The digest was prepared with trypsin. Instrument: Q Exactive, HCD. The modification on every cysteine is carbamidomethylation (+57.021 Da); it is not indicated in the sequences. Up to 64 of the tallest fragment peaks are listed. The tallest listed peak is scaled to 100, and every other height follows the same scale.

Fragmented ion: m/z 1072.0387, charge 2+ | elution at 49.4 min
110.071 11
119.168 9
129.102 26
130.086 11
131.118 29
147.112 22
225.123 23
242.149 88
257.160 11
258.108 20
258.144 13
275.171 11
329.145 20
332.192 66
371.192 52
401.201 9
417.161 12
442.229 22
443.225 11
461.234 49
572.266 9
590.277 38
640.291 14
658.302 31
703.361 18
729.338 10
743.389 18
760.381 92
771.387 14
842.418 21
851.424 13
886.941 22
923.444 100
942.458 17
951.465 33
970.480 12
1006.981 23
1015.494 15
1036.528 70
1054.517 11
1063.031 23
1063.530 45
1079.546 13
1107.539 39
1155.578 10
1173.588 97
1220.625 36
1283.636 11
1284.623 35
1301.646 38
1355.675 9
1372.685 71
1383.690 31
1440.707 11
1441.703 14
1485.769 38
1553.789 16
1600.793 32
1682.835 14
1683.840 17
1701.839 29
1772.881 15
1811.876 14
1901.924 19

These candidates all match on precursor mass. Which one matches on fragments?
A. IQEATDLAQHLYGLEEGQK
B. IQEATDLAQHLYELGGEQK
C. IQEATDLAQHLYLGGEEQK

A, namely IQEATDLAQHLYGLEEGQK.

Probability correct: 99%
Annotated peaks:
Imm-H: 110.07
y1-H2O: 129.10
y1-NH3: 130.09
y1: 147.11
b2-NH3: 225.12
b2: 242.15
y2-H2O: 257.16
int. QE: 258.11
y2-NH3: 258.14
y2: 275.17
int. QEA: 329.15
y3: 332.19
b3: 371.19
int. ATDL: 401.20
int. EATD: 417.16
b4: 442.23
y4-H2O: 443.23
y4: 461.23
y5-H2O: 572.27
y5: 590.28
b6-H2O: 640.29
b6: 658.30
y6: 703.36
y13^2: 743.39
y7: 760.38
b7: 771.39
b8: 842.42
y15^2: 851.42
y16^2: 886.94
y8: 923.44
y17-H2O^2: 942.46
y17^2: 951.47
b9: 970.48
y18-NH3^2: 1006.98
y18^2: 1015.49
y9: 1036.53
prec-H2O^2: 1063.03
prec-NH3^2: 1063.53
a10: 1079.55
b10: 1107.54
y10-H2O: 1155.58
y10: 1173.59
b11: 1220.63
y11-H2O: 1283.64
y11-NH3: 1284.62
y11: 1301.65
y12: 1372.69
b12: 1383.69
b13: 1440.71
b13 isotope: 1441.70
y13: 1485.77
b14: 1553.79
y14: 1600.79
b15: 1682.84
y15-H2O: 1683.84
y15: 1701.84
y16: 1772.88
b16: 1811.88
y17: 1901.92